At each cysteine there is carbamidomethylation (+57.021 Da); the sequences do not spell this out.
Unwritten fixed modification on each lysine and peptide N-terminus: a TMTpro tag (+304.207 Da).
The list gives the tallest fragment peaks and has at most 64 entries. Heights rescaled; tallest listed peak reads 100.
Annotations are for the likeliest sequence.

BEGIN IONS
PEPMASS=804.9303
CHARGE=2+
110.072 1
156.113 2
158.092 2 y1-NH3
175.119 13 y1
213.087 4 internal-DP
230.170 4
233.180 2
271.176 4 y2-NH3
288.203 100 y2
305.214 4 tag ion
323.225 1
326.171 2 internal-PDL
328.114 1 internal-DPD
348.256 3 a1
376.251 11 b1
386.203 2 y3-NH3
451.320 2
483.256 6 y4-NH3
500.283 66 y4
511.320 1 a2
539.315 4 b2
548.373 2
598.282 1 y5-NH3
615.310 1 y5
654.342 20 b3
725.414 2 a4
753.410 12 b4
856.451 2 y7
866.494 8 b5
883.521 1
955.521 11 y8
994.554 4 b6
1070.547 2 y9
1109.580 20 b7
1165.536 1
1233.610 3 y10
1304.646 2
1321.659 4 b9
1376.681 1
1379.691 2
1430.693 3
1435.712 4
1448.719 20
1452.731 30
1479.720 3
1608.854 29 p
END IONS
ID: AYDVLQDPDLR, probability 99%
Monoisotopic mass: 1607.8480 Da
Mass error: -1.2 ppm
Share of listed intensity explained: 81%
Cleavages seen: 9 of 10
Order not fixed by the main ion series: P8-D9

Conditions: Derived from Python bivittatus. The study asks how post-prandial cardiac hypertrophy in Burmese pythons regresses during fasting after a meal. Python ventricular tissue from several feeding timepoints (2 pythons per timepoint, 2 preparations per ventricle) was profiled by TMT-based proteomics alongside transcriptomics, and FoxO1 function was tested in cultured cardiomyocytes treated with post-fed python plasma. Recorded for this sample: material: heart ventricle tissue; mixed: pooled feeding timepoints (TMT multiplex). Protein cleavage by trypsin. The data come from Q Exactive HF-X. Fragments with a clear isotope pattern were recalculated as singly charged ions.